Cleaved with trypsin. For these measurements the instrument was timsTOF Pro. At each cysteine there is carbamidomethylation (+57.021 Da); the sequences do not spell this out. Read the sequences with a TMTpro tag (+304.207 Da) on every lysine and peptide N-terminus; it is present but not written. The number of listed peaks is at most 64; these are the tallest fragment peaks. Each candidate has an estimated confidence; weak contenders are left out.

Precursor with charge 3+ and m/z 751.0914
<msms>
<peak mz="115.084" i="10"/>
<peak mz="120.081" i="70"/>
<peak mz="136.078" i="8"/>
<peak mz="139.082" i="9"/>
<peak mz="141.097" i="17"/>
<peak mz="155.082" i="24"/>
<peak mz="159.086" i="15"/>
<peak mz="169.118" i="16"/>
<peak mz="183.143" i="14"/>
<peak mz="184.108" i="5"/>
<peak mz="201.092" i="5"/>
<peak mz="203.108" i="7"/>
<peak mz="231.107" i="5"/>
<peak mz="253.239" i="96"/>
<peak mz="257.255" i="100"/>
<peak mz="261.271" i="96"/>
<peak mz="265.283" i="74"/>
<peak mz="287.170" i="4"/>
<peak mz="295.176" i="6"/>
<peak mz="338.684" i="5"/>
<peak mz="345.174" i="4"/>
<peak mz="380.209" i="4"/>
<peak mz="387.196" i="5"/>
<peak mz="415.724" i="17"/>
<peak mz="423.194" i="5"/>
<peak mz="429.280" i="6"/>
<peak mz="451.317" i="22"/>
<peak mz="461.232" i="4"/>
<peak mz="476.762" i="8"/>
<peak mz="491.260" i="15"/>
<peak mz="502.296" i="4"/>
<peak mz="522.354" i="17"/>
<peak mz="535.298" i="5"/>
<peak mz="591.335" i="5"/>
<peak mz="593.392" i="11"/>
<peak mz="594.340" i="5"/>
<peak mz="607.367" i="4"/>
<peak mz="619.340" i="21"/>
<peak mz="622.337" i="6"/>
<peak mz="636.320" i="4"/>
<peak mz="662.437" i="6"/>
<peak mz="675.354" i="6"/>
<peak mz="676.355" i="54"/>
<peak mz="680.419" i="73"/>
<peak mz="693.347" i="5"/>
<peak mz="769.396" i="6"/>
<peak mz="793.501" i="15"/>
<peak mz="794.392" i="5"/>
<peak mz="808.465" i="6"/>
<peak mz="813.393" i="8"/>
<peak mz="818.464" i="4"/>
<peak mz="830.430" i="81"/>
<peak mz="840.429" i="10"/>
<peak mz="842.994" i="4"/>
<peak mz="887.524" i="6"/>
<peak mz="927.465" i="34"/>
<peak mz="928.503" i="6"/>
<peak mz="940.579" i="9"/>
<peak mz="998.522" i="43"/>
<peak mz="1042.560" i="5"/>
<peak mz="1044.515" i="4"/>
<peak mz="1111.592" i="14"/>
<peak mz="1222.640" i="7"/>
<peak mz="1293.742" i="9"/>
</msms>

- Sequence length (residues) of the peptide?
  It has 17 residues.

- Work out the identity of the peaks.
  {"120.08": "immonium F", "451.32": "y(1)", "522.35": "y(2)", "591.34": "a(3)", "593.39": "y(3)", "619.34": "b(3)", "676.36": "b(4)", "680.42": "y(4)", "793.50": "y(5)", "808.47": "y(14)-NH3²⁺", "813.39": "b(6)-NH3", "830.43": "b(6)", "927.47": "b(7)", "940.58": "y(6)", "998.52": "b(8)", "1111.59": "b(9)", "1222.64": "b(10)-H2O"}

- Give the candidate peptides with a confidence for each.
  DAQGPGPALEAFISAAK
Estimated confidence: 99%

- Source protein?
  Nucleolar pre-ribosomal-associated protein 1 isoform X2 (Urb1, A0A9J7GZC6), residues 37 to 53.

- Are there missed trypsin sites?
  No.